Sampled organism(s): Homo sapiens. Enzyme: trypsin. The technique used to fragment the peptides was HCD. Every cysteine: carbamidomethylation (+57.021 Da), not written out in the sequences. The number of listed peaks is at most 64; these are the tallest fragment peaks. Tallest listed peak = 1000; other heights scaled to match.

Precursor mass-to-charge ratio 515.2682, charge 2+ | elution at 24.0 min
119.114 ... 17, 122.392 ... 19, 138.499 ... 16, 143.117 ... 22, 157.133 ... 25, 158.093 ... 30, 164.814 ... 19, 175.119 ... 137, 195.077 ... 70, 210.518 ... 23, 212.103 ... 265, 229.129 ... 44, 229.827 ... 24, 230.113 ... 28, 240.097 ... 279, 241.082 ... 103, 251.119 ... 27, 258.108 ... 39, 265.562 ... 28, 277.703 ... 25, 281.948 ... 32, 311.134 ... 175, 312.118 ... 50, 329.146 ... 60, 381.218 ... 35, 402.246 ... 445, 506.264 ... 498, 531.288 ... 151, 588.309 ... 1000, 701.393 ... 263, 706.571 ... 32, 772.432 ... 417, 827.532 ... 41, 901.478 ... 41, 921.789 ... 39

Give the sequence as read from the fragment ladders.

Precursor: m/z 515.2682; charge: 2+; neutral mass: 1028.522 Da.

y series, reading in from the C-terminus, initial value water plus a proton (19.018):
y1 175.119: +156.101 = R
y(n) 402.246: +227.127 = a gap consistent with A + R, or L/I + N, or Q + V
y(n) 531.288: +129.042 = a gap consistent with E
y(n) 588.309: +57.021 = G
y(n) 701.393: +113.084 = L/I
y(n) 772.432: +71.039 = A
y(n) 901.478: +129.046 = E
Remainder from the last y ion to MH+: 128.05 = Q

b ladder, read from the N-terminal end, beginning with a proton (1.007):
b2 258.108: +257.101 = a gap consistent with A + W, or C(+57.02) + P, or E + Q
b3 329.146: +71.038 = A

Putting the steps together: QEALG[129.042][227.127]R. This is not a full sequence. Each L may be isoleucine.

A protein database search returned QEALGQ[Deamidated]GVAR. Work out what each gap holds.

129.042: Q[Deamidated], 129.043 by calculation
227.127: GVA, 227.127 by calculation
Total: 1028.525 Da calculated, 1028.522 Da from the precursor.

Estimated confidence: 99%
Peak identities:
y6	588.309
precursor-18(2+)	506.264
y4	402.246
y8	772.432
b2-18	240.097
y7	701.393
b3-18	311.134
y5	531.288
y1	175.119
b2-17	241.082
b3	329.146
b3-17	312.118
y2-17	229.129
y9	901.478
b2	258.108
y1-17	158.093
a2	230.113